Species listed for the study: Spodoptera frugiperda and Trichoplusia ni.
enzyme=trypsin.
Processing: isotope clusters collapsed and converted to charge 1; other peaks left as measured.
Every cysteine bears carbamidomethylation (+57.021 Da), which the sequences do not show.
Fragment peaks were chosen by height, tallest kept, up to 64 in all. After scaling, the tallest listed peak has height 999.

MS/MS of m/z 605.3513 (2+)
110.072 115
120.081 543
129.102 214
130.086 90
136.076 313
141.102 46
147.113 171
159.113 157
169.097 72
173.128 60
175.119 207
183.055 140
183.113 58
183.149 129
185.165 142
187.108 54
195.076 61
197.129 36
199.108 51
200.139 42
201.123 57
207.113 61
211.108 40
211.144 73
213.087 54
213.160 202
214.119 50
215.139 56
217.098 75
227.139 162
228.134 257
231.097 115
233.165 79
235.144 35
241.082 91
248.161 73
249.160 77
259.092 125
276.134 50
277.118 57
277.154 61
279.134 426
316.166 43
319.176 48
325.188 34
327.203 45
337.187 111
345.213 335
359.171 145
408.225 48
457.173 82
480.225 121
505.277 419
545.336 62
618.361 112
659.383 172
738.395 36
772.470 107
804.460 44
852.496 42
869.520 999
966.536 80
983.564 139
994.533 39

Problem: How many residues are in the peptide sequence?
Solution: Number of residues: 10.

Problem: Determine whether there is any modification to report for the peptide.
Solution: Yes, modified as follows: acetylation on the N-terminus.

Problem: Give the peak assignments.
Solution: y1 +R = 175.119, y4 +ELK = 545.336, y5 +N = 659.383, y6 +L = 772.470, y7 +P = 869.520, y8 +N = 983.564, b2 +[Acetyl]-AL = 227.139, y7-NH3 = 852.496, y8-NH3 = 966.536, internal-LNP = 325.188

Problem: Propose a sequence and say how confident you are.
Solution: [Acetyl]-ALNPLNELKR
Certainty: secure, 99%

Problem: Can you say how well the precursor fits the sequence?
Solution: The m/z should be 605.3511 in theory, so the error is +0.3 ppm.

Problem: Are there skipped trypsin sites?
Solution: 1 left uncut: after K9.